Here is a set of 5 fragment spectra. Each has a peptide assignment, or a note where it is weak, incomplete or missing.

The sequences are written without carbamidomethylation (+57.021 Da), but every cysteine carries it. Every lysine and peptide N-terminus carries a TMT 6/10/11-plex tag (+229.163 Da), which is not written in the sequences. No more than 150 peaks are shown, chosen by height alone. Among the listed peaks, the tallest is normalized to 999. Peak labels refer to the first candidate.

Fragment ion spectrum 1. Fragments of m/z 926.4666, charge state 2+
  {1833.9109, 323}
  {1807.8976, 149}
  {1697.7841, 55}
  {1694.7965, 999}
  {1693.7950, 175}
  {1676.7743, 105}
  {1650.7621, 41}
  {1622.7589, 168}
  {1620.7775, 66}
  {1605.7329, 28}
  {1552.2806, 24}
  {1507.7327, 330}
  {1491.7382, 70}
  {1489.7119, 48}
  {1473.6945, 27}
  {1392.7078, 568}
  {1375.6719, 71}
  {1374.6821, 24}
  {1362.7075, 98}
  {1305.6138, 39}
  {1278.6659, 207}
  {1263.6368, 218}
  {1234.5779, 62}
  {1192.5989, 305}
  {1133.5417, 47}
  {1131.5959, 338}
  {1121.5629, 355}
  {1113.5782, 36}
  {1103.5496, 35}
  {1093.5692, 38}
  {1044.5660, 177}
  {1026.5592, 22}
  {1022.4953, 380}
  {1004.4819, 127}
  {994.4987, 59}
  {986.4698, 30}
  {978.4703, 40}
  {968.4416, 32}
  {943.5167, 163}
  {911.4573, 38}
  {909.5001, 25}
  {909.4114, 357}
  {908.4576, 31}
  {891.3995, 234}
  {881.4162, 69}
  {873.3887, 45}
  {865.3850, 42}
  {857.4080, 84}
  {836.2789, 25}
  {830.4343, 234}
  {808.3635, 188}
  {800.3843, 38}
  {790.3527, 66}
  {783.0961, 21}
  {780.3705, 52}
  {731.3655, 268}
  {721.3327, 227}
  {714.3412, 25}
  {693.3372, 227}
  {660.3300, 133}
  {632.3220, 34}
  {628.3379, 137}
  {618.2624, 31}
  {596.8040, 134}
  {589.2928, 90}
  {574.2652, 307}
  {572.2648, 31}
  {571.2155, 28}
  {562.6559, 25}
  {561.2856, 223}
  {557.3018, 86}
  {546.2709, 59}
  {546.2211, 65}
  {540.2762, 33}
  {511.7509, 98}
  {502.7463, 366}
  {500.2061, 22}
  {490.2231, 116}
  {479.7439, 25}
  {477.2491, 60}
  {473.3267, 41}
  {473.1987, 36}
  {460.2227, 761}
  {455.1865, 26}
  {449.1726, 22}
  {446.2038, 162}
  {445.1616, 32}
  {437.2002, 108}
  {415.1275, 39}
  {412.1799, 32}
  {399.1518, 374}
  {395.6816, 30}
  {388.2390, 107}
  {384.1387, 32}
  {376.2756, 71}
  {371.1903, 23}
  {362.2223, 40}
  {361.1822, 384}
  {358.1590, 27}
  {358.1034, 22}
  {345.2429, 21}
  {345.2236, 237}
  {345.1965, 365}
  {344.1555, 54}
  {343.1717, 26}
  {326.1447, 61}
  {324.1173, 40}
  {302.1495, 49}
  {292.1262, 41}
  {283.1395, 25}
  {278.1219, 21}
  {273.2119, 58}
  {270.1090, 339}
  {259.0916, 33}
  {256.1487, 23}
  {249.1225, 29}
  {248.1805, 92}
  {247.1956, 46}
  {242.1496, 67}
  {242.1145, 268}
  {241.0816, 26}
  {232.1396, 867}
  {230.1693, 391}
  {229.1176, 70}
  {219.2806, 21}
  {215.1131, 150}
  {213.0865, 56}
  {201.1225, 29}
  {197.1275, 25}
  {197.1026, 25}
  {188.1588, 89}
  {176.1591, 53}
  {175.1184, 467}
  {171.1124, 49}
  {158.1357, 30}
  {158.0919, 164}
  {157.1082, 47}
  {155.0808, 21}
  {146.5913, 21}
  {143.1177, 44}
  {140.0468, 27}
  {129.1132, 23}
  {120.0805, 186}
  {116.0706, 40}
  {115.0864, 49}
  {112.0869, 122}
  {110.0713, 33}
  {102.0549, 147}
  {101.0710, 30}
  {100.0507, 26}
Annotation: 102.0549 (immonium E), 112.0869 (immonium R-NH3), 120.0805 (immonium F), 129.1132 (immonium R), 143.1177 (internal VA-CO), 157.1082 (y1-H2O), 158.0919 (y1-NH3), 171.1124 (internal VA), 175.1184 (y1), 201.1225 (internal VE-CO), 215.1131 (y2-NH3), 229.1176 (internal VE), 230.1693 (whole tag), 232.1396 (y2), 241.0816 (internal EE-H2O), 242.1496 (internal VAA), 259.0916 (internal EE), 343.1717 (y3-H2O), 344.1555 (y3-NH3), 345.1965 (b1), 358.1590 (internal VEE), 361.1822 (y3), 371.1903 (internal AAVE), 460.2227 (b2), 473.1987 (y4-NH3), 490.2231 (y4), 546.2709 (a3), 557.3018 (y11-H2O^2), 572.2648 (y5-NH3), 574.2652 (b3), 589.2928 (y5), 660.3300 (y6), 693.3372 (a4), 714.3412 (y7-NH3), 721.3327 (b4), 731.3655 (y7), 780.3705 (a5), 790.3527 (b5-H2O), 808.3635 (b5), 830.4343 (y8), 881.4162 (a6), 891.3995 (b6-H2O), 909.4114 (b6), 943.5167 (y9), 994.4987 (a7), 1004.4819 (b7-H2O), 1022.4953 (b7), 1026.5592 (y10-H2O), 1044.5660 (y10), 1093.5692 (a8), 1103.5496 (b8-H2O), 1113.5782 (y11-H2O), 1121.5629 (b8), 1131.5959 (y11), 1192.5989 (b9), 1263.6368 (b10), 1278.6659 (y12), 1362.7075 (b11), 1375.6719 (y13-NH3), 1392.7078 (y13), 1489.7119 (y14-H2O), 1491.7382 (b12), 1507.7327 (y14), 1620.7775 (b13)
Top candidate: DDNFSTIVAAVEEGR 0.99
Molecular formula: C76[13C]4H127N20[15N]O29
Precursor error: -1.4 ppm
Explained intensity: 61%
Taxon: Nematostella vectensis
Stretches of unproven order: none

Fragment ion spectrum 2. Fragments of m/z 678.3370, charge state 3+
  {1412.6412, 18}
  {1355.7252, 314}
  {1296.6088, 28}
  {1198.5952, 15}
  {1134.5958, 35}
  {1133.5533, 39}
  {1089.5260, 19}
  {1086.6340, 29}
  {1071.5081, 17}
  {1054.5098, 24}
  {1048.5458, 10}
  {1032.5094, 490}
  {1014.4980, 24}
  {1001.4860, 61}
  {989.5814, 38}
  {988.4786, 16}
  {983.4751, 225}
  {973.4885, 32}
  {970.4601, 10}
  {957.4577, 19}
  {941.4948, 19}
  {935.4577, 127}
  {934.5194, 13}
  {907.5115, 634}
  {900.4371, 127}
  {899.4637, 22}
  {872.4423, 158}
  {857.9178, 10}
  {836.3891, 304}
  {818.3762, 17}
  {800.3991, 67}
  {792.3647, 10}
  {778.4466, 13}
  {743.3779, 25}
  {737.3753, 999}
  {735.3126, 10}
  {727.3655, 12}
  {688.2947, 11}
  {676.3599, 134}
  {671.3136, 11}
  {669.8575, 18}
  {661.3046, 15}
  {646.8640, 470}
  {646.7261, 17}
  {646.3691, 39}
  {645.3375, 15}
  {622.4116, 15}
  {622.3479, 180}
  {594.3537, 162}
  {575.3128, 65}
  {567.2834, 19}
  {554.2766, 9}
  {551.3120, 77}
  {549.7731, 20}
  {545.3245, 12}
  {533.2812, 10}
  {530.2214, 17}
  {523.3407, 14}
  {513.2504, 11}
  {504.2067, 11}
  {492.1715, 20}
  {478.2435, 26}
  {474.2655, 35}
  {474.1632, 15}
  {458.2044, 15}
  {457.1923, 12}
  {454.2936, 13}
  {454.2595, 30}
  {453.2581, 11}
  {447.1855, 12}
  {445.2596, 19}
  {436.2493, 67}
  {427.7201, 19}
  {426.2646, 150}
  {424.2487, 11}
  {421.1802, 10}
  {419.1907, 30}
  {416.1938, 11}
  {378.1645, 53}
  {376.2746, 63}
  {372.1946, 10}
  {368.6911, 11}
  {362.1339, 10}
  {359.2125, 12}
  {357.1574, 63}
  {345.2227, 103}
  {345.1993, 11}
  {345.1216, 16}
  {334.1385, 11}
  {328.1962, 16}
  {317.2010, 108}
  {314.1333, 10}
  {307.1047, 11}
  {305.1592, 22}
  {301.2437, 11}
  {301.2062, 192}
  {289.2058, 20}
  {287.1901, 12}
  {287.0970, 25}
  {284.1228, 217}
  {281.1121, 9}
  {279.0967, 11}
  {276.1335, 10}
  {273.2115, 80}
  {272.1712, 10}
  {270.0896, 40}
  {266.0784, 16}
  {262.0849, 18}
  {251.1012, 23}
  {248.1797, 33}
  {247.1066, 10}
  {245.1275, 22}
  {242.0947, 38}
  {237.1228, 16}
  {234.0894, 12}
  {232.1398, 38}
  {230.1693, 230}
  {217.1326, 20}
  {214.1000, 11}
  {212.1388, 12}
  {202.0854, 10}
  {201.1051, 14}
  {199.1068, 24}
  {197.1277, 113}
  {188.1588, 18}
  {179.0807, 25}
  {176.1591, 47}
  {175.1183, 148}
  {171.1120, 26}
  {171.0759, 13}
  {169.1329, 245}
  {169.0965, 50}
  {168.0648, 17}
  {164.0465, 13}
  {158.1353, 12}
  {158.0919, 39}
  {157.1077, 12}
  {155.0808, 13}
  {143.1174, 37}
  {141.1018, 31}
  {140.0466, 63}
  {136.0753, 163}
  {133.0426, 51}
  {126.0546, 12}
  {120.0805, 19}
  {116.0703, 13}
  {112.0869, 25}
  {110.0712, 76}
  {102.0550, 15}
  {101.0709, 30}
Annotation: 102.0550 (immonium E), 110.0712 (immonium H), 112.0869 (immonium R-NH3), 133.0426 (immonium C(cam)), 136.0753 (immonium Y), 141.1018 (internal PA-CO), 143.1174 (internal LG-CO), 157.1077 (y1-H2O), 158.0919 (y1-NH3), 169.0965 (internal PA), 169.1329 (internal PV-CO), 171.1120 (internal LG), 175.1183 (y1), 197.1277 (internal PV), 199.1068 (internal TP), 230.1693 (whole tag), 232.1398 (y2), 234.0894 (internal CT-CO), 251.1012 (internal DY-CO), 262.0849 (internal CT), 279.0967 (internal DY), 284.1228 (internal PAD), 289.2058 (a1), 317.2010 (b1), 328.1962 (y3-NH3), 345.2227 (y3), 357.1574 (internal PVC), 421.1802 (internal HPAD), 426.2646 (a2), 436.2493 (b2-H2O), 447.1855 (internal PADY), 454.2595 (b2), 458.2044 (internal TPVC), 474.2655 (y4), 492.1715 (internal CTTE), 549.7731 (b8^2), 551.3120 (b3), 567.2834 (y10^2), 575.3128 (y5), 594.3537 (a4), 622.3479 (b4), 676.3599 (y6), 688.2947 (internal PVCTTE), 737.3753 (b5), 818.3762 (y7-H2O), 836.3891 (y7), 872.4423 (a6), 900.4371 (b6), 935.4577 (y8), 973.4885 (a7), 983.4751 (b7-H2O), 1001.4860 (b7), 1014.4980 (y9-H2O), 1032.5094 (y9), 1133.5533 (y10), 1296.6088 (y11)
Top candidate: SHPADYTPVCTTELGR 0.99
Molecular formula: C84[13C]4H138N23[15N]O29S
Precursor error: +0.2 ppm
Explained intensity: 62%
Taxon: Nematostella vectensis
Stretches of unproven order: none

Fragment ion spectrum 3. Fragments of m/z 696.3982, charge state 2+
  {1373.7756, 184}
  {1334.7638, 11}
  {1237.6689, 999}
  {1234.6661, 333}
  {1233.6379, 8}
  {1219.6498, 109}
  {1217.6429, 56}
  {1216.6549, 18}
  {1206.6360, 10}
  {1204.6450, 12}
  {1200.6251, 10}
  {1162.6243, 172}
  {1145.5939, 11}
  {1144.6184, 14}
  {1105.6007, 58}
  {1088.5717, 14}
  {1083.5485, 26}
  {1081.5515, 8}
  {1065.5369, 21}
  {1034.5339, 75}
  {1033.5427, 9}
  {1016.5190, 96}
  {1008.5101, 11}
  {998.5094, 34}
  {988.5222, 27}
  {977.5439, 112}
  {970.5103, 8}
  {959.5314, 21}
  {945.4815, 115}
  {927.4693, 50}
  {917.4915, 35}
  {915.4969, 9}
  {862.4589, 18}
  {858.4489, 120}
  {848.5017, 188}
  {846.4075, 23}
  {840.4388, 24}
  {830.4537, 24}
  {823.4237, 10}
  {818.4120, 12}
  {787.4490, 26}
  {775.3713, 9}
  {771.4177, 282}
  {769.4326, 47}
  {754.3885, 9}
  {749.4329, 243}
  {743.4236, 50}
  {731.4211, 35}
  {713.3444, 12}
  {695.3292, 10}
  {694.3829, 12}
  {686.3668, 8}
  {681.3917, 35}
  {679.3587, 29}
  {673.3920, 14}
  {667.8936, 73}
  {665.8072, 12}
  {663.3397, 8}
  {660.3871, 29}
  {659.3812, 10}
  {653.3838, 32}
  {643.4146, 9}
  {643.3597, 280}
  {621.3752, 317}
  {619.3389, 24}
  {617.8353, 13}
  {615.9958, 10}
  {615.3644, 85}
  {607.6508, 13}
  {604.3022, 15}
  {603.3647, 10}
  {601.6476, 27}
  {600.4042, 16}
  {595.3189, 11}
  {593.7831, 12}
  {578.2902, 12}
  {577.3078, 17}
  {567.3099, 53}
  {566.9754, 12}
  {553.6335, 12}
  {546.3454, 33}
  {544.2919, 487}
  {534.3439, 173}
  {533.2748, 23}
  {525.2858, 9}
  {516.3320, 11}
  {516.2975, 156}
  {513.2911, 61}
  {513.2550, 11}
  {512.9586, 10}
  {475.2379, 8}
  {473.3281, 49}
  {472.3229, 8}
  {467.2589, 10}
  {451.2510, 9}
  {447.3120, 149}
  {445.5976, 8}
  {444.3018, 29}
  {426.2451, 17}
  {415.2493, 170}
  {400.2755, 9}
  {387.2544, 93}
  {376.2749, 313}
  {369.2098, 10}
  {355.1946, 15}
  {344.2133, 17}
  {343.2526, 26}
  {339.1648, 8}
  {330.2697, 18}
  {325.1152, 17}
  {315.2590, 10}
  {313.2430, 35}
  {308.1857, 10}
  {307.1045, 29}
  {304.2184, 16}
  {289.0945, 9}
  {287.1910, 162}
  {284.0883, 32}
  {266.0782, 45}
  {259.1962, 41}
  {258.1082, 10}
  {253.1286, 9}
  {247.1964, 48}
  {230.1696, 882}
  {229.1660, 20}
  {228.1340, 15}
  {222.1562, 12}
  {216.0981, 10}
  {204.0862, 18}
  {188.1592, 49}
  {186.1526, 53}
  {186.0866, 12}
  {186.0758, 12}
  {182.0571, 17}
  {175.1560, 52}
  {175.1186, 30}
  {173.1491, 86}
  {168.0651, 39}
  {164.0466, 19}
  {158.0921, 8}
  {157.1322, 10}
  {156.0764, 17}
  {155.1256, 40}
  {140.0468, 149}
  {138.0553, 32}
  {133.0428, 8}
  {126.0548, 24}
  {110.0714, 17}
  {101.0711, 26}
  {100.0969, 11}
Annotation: 101.0711 (immonium Q), 216.0981 (internal QS), 228.1340 (internal VQ), 230.1696 (whole tag), 258.1082 (internal QE), 259.1962 (a1), 287.1910 (b1), 376.2749 (y1), 387.2544 (a2), 415.2493 (b2), 447.3120 (y2), 516.2975 (a3), 516.3320 (y3-H2O), 534.3439 (y3), 544.2919 (b3), 603.3647 (y4-H2O), 615.3644 (a4), 621.3752 (y4), 643.3597 (b4), 731.4211 (y5-H2O), 743.4236 (a5), 749.4329 (y5), 754.3885 (b5-NH3), 771.4177 (b5), 830.4537 (a6), 840.4388 (b6-H2O), 848.5017 (y6), 858.4489 (b6), 917.4915 (a7), 927.4693 (b7-H2O), 945.4815 (b7), 959.5314 (y7-H2O), 977.5439 (y7), 988.5222 (a8), 998.5094 (b8-H2O), 1016.5190 (b8), 1088.5717 (y8-NH3), 1105.6007 (y8)
Top candidate: GQEVQSSAK 0.99
Molecular formula: C53[13C]8H104N14[15N]2O20
Precursor error: -0.2 ppm
Explained intensity: 54%
Taxon: Homo sapiens
Stretches of unproven order: none

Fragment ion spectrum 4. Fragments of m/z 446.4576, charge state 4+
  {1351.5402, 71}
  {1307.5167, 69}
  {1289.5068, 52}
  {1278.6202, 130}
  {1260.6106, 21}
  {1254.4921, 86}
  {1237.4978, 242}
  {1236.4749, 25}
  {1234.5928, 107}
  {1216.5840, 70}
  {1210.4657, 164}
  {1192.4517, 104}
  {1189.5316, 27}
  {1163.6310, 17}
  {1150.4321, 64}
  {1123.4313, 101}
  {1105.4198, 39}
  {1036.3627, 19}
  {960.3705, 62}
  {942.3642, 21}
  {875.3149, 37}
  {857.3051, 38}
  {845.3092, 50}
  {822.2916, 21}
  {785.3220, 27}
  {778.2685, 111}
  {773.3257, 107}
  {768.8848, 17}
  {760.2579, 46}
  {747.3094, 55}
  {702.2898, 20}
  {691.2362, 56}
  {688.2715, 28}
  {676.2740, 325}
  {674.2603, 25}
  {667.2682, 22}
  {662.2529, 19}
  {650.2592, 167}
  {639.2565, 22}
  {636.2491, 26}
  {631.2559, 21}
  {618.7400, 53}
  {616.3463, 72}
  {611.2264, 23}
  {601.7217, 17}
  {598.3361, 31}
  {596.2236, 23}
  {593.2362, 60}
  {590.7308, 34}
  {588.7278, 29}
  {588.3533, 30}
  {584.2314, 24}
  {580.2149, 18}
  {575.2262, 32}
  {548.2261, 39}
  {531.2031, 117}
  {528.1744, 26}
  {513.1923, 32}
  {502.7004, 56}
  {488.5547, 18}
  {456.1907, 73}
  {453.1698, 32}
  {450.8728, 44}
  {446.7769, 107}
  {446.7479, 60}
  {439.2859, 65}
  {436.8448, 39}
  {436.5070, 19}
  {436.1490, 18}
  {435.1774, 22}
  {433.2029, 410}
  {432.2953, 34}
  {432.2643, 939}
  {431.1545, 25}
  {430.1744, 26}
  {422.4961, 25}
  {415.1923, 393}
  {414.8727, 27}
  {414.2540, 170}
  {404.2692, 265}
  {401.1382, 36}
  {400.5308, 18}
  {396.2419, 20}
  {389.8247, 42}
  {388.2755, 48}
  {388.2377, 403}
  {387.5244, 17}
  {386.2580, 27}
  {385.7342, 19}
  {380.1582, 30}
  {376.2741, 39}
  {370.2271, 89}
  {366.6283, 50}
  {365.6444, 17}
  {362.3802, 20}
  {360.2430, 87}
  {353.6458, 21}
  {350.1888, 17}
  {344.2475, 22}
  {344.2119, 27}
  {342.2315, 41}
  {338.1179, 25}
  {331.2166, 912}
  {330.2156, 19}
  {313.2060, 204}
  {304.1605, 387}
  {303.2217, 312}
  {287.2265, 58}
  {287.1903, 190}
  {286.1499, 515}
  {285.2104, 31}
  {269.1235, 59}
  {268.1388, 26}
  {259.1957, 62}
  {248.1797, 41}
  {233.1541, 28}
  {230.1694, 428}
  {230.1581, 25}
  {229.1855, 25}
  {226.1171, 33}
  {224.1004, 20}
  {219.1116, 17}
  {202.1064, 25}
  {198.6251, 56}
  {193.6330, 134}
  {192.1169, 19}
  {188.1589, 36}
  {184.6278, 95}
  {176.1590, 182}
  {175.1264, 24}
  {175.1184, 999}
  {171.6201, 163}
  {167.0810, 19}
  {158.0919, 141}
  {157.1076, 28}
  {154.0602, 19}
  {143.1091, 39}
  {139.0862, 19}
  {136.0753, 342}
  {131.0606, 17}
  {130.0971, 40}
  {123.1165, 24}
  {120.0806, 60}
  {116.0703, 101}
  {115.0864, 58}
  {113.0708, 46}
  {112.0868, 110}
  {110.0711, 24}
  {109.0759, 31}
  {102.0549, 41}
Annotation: 102.0549 (immonium E), 112.0868 (immonium R-NH3), 120.0806 (immonium F), 136.0753 (immonium Y), 157.1076 (y1-H2O), 158.0919 (y1-NH3), 175.1184 (y1), 219.1116 (internal AF), 230.1694 (whole tag), 286.1499 (y2-H2O), 303.2217 (a1), 304.1605 (y2), 331.2166 (b1), 404.2692 (a2), 414.2540 (b2-H2O), 415.1923 (y3-H2O), 432.2643 (b2), 433.2029 (y3), 453.1698 (y7^2), 502.7004 (y8^2), 575.2262 (y9-H2O^2), 584.2314 (y9^2), 588.3533 (a4), 598.3361 (b4-H2O), 616.3463 (b4), 618.7400 (y10-H2O^2), 667.2682 (y11-H2O^2), 676.2740 (y11^2), 1150.4321 (y9-NH3), 1236.4749 (y10-H2O), 1254.4921 (y10), 1351.5402 (y11)
Top candidate: TTPSYVAFTDEER with a calcium ion in place of two protons (+37.947 Da); the site is not settled 0.90
Taxon: Nematostella vectensis

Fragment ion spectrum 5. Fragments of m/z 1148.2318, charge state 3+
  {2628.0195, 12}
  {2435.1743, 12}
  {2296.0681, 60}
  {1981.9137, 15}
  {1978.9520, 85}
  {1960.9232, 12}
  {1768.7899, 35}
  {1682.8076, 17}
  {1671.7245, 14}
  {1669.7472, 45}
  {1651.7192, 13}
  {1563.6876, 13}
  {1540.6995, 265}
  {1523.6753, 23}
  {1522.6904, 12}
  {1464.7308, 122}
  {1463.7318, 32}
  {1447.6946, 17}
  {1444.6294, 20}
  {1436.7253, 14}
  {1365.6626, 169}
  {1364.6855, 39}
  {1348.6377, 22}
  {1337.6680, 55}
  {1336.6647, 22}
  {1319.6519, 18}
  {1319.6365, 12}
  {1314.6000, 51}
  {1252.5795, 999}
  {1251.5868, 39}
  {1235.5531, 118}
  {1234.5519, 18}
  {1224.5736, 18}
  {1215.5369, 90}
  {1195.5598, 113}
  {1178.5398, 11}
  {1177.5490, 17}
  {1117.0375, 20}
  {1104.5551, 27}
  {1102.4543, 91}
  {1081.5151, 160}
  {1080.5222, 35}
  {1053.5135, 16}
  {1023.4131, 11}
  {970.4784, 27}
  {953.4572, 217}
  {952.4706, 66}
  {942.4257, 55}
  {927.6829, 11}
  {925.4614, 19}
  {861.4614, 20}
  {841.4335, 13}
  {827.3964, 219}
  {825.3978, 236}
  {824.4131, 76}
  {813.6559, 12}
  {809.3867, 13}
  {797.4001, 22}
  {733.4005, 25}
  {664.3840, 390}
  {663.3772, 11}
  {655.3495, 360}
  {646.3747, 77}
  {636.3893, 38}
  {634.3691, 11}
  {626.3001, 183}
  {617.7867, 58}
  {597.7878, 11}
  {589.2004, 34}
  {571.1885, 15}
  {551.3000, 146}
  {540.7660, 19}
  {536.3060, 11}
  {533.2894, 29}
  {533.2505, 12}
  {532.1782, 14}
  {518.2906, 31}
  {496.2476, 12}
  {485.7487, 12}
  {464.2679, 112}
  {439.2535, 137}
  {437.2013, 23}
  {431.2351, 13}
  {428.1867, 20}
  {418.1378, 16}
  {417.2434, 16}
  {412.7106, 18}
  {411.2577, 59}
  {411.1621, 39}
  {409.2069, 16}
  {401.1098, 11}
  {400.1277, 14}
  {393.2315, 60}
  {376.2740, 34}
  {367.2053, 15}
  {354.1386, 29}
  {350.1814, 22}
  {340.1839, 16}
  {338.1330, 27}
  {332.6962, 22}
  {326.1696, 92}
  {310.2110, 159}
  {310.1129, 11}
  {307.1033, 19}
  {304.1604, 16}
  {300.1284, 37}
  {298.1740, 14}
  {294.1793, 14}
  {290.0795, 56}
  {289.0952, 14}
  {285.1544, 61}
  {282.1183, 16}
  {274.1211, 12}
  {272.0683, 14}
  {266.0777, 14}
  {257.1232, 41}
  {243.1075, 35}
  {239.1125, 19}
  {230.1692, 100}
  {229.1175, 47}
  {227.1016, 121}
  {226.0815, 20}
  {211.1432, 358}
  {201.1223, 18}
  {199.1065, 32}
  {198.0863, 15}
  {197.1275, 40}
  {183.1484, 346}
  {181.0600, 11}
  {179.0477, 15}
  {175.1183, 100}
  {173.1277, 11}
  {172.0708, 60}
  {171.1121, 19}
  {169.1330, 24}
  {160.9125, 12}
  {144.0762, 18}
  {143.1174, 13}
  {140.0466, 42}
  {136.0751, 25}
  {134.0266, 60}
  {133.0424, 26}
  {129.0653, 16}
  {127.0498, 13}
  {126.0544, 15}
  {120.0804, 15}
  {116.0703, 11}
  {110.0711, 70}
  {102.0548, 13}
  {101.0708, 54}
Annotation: 101.0708 (immonium Q), 102.0548 (immonium E), 110.0711 (immonium H), 133.0424 (immonium C(cam)), 136.0751 (immonium Y), 143.1174 (internal GL-CO), 169.1330 (internal VP-CO), 171.1121 (internal GL), 173.1277 (internal SI-CO), 175.1183 (y1), 183.1484 (internal PI-CO), 197.1275 (internal VP), 199.1065 (internal EP-CO), 201.1223 (internal SI), 211.1432 (internal PI), 227.1016 (internal EP), 229.1175 (internal VE), 230.1692 (whole tag), 239.1125 (internal HT), 257.1232 (internal QQ), 274.1211 (internal IC), 289.0952 (internal CQ), 304.1604 (y2), 310.1129 (internal GDH), 310.2110 (internal LVP), 326.1696 (internal VEP), 354.1386 (internal DHT), 393.2315 (b1), 411.1621 (internal GDHT), 417.2434 (y3), 439.2535 (internal PIVE), 464.2679 (b2), 518.2906 (y4), 532.1782 (internal CQQN[Deamidated]), 533.2894 (b3-H2O), 536.3060 (internal PIVEP), 551.3000 (b3), 636.3893 (a4), 646.3747 (b4-H2O), 655.3495 (y5), 664.3840 (b4), 809.3867 (y7-H2O), 824.4131 (b5), 827.3964 (y7), 942.4257 (y8), 952.4706 (b6), 1080.5222 (b7), 1102.4543 (y9), 1177.5490 (b8-H2O), 1195.5598 (b8), 1215.5369 (y10), 1235.5531 (b9-NH3), 1252.5795 (b9), 1314.6000 (y11), 1337.6680 (a10), 1348.6377 (b10-NH3), 1365.6626 (b10), 1436.7253 (a11), 1447.6946 (b11-NH3), 1464.7308 (b11), 1522.6904 (y13-H2O), 1523.6753 (y13-NH3), 1540.6995 (y13), 1651.7192 (y14-H2O), 1669.7472 (y14), 1960.9232 (y17-H2O), 1978.9520 (y17)
Top candidate: YASICQQN[Deamidated]GLVPIVEPEVLCDGDHTLER 0.65; else YASICQ[Deamidated]QNGLVPIVEPEVLCDGDHTLER 0.15; else YASICQQ[Deamidated]NGLVPIVEPEVLCDGDHTLER 0.15
Taxon: Nematostella vectensis

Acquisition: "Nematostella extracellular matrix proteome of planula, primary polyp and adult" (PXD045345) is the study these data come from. The material is from Nematostella vectensis. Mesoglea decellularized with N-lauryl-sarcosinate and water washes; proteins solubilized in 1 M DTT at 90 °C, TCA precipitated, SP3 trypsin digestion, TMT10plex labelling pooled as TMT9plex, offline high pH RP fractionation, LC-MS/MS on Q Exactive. Proteolysis: trypsin. Instrument of acquisition: Q Exactive.